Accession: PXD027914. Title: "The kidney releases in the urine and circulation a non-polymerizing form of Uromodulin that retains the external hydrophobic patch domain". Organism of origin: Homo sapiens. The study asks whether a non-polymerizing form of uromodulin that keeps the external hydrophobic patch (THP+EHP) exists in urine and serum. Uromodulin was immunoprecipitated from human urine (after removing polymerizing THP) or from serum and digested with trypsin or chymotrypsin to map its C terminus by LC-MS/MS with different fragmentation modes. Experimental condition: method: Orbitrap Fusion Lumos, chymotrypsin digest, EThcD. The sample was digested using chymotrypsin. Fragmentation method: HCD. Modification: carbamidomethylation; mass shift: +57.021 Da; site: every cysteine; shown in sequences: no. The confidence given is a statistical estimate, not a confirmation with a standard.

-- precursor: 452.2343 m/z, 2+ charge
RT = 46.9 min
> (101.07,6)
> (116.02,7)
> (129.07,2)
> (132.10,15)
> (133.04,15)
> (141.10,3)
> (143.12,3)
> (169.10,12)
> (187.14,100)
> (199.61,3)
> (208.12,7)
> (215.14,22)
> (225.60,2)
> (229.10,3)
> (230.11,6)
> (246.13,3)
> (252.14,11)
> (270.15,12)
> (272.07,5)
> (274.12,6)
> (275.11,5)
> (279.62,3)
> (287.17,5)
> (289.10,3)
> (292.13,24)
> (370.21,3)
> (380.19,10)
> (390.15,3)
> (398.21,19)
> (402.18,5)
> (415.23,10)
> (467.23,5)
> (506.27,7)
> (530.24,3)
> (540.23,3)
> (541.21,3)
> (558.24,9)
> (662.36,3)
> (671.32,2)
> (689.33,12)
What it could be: {"TLPATQCL": "90%"}
Mods: only the fixed ones
Chemical formula: C38H66N10O13S
Intensity explained: 75%
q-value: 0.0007
Observed mass: 902.454 Da
Ions assigned:
132.10,y1
292.13,y2
689.33,y6
215.14,b2
274.12,y2-H2O
402.18,y3-H2O
671.32,y6-H2O
187.14,a2
141.10,PA-CO internal
169.10,PA internal
230.11,TQ internal
252.14,PAT-H2O internal
270.15,PAT internal
289.10,QC internal
390.15,TQC internal
398.21,PATQ internal
558.24,PATQC internal
101.07,imm. Q
133.04,imm. C(cam)